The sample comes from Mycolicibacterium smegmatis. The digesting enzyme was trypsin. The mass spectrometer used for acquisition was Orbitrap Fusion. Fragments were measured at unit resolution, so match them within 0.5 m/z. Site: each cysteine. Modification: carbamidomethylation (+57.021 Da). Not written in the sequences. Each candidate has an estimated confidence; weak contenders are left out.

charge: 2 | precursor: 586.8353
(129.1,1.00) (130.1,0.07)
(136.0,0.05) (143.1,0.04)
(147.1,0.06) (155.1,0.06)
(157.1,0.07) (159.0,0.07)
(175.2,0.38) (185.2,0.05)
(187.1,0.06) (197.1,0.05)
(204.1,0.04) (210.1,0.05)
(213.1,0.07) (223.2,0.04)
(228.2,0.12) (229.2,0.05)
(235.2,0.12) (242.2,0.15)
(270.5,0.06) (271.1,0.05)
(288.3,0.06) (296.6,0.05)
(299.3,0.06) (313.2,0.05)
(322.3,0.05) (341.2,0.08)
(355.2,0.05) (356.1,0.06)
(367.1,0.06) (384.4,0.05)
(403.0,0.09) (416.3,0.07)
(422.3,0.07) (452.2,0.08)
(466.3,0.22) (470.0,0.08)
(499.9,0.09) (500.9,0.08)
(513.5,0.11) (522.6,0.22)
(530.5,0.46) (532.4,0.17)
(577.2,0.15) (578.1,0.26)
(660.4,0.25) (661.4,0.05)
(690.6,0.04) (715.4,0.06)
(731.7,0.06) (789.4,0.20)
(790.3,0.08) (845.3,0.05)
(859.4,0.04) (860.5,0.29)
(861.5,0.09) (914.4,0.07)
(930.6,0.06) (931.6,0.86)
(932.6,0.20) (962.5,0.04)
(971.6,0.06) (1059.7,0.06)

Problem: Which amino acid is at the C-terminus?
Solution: Arginine (R)

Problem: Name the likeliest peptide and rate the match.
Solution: LKAAEKELDR 0.99

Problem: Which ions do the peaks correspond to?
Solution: 175.2: y1; 532.4: y4; 660.4: y5; 789.4: y6; 860.5: y7; 931.6: y8; 466.3: y8^2; 1059.7: y9; 530.5: y9^2; 242.2: b2; 384.4: b4; 513.5: b5; 499.9: b9^2; 157.1: y1-H2O; 914.4: y8-NH3; 578.1: p-H2O^2; 661.4: y5 iso1; 790.3: y6 iso1; 861.5: y7 iso1; 932.6: y8 iso1

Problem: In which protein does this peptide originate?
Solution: Alanine--tRNA ligase (alaS, A0QWQ4), residues 756 to 765.